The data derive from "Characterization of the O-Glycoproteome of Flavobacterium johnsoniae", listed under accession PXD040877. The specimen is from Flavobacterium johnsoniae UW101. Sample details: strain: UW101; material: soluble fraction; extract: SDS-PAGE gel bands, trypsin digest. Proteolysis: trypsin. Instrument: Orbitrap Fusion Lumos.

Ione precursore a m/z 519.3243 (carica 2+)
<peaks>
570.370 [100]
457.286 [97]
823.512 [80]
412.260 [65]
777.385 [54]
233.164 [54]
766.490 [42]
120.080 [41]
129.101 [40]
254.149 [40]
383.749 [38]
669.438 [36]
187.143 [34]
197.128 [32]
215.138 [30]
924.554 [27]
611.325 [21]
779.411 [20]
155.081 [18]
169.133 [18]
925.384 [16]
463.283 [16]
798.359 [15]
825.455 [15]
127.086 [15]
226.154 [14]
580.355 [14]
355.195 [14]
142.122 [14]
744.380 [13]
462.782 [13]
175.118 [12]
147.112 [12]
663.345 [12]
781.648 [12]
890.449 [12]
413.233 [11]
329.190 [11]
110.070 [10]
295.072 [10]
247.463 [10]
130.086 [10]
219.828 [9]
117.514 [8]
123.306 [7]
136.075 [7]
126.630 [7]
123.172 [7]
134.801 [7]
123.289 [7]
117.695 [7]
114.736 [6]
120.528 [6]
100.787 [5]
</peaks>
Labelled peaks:
* 147.112 = y(1)
* 457.286 = y(4)
* 570.370 = y(5)
* 669.438 = y(6)
* 766.490 = y(7)
* 383.749 = y(7)++
* 823.512 = y(8)
* 412.260 = y(8)++
* 924.554 = y(9)
* 462.782 = y(9)++
* 215.138 = b(2)
* 129.101 = y(1)-H2O
* 130.086 = y(1)-NH3
* 226.154 = y(2)-H2O
* 197.128 = b(2)-H2O
* 254.149 = b(3)-H2O
* 187.143 = a(2)
* 127.086 = internal GP-CO
* 155.081 = internal GP
* 355.195 = internal TGPV
Candidate sequences:
* LTGPVIGRPK | 99%
Elemental formula: C47H84N14O12
Calculated monoisotopic mass: 1036.6393 Da
Bond coverage: 7 of 9
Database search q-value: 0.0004
Protein match: 3-hydroxyacyl-CoA dehydrogenase, NAD-binding (Fjoh_4753, A5FAL7)
Position in protein: 238-247
Taxon: Flavobacterium johnsoniae
Neutral mass: 1036.634 Da
Stretches of unproven order: G7-P9